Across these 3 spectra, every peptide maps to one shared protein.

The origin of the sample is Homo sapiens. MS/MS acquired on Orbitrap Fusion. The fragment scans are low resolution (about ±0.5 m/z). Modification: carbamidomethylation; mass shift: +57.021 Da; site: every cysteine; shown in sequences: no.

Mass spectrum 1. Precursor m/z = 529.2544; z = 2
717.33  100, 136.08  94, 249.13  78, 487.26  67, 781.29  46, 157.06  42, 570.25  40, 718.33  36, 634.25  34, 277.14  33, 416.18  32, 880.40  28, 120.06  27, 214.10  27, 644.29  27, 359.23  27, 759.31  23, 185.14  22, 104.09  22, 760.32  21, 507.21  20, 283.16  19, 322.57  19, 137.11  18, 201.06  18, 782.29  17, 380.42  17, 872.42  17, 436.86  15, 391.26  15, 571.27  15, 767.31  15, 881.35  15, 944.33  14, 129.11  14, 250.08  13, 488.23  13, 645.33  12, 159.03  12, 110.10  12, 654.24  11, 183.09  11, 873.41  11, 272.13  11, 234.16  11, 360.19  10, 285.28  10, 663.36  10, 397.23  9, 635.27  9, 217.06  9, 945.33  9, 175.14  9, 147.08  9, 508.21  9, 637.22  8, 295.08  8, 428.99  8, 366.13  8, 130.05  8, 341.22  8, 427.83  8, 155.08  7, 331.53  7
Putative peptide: IYFM[+15.9949]AGSSR[+10.0083] 99%
Peaks accounted for: 120.06 imm. F | 136.08 imm. Y | 185.14 y1 | 249.13 a2 | 272.13 y2 | 277.14 b2 | 341.22 y3-H2O | 359.23 y3 | 391.26 y7^2 | 416.18 y4 | 487.26 y5 | 488.23 y5 isotope | 634.25 y6 | 635.27 y6 isotope | 781.29 y7 | 782.29 y7 isotope | 944.33 y8 | 945.33 y8 isotope

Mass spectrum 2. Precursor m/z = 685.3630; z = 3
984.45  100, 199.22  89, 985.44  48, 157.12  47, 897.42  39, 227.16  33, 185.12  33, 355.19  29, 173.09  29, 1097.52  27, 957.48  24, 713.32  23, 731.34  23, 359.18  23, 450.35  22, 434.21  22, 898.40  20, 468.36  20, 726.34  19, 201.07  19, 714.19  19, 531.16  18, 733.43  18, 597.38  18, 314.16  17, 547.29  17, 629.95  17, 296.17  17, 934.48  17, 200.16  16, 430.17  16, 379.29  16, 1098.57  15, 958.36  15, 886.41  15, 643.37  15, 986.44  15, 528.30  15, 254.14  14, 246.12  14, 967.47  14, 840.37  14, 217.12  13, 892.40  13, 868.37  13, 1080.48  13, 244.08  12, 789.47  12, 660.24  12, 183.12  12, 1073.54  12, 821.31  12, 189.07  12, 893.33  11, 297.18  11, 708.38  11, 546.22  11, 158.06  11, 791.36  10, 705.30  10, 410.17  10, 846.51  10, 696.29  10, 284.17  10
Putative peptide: LISLTDENALSGNEELTVK[+8.0142] 99%
Peaks accounted for: 199.22 a2 | 227.16 b2 | 254.14 y2 | 296.17 b3-H2O | 314.16 b3 | 355.19 y3 | 468.36 y4 | 528.30 b5 | 597.38 y5 | 643.37 b6 | 708.38 y6-H2O | 726.34 y6 | 840.37 y7 | 868.37 b8-H2O | 886.41 b8 | 897.42 y8 | 898.40 y8 isotope | 957.48 b9 | 958.36 b9 isotope | 967.47 y9-NH3 | 984.45 y9 | 985.44 y9 isotope | 1080.48 y10-NH3 | 1097.52 y10 | 1098.57 y10 isotope

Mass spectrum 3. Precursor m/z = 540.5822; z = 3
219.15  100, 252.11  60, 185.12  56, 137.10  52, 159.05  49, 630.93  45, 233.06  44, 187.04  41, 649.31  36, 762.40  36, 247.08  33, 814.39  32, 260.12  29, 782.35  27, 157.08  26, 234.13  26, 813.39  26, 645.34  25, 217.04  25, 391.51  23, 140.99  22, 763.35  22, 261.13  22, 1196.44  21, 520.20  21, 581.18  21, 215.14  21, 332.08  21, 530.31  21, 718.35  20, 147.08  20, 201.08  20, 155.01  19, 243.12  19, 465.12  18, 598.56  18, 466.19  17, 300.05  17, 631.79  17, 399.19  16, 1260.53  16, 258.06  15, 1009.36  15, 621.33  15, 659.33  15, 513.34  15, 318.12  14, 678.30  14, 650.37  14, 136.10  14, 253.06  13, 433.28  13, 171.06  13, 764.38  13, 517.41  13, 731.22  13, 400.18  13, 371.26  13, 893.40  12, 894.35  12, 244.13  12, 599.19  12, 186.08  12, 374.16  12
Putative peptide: VFITDDFHDMM[+15.9949]PK[+8.0142] 90%; or VFITDDFHDM[+15.9949]MPK[+8.0142] 5%
The doubt is over which residue is modified.
Peaks accounted for for the leading candidate: 137.10 y1-H2O | 155.01 y1 | 219.15 a2 | 247.08 b2 | 252.11 y2 | 332.08 a3 | 391.51 y6^2 | 399.19 y3 | 433.28 a4 | 465.12 y7^2 | 530.31 y4 | 630.93 y10^2 | 645.34 y5 | 782.35 y6 | 1260.53 y10

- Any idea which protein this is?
  Endoplasmin (HSP90B1, P14625).

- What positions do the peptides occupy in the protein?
  LISLTDENALSGNEELTVK (117-135), VFITDDFHDMMPK (416-428), IYFMAGSSR (538-546).

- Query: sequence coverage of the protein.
  Sequence coverage is 5% (41 of 803 residues).